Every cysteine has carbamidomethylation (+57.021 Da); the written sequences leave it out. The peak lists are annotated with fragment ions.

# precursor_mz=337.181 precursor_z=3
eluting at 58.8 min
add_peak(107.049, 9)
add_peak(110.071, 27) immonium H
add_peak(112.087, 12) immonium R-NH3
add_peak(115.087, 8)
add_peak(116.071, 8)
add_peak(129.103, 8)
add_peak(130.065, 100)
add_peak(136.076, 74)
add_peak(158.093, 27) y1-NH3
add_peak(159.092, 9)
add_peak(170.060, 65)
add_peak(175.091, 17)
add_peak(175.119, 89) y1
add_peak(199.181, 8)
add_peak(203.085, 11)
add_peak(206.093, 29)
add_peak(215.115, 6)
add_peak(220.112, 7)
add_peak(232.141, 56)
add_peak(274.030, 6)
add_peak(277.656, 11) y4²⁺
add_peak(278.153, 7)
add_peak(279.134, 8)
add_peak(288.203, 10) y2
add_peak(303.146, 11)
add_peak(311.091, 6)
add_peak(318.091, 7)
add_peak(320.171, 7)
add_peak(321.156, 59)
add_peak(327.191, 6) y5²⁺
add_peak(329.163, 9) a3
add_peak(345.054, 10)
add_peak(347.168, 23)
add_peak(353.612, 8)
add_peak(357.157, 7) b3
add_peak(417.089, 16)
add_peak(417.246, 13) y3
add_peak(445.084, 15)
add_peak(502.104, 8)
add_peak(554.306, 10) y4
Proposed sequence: [+26.0157]-CGLVHELR (80%)
Precursor neutral mass: 1008.521 Da

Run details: Sample organism: Bombyx mori. Proteins were subjected to digestion with trypsin. The instrument in this experiment was Orbitrap Exploris 480; ions were fragmented by HCD.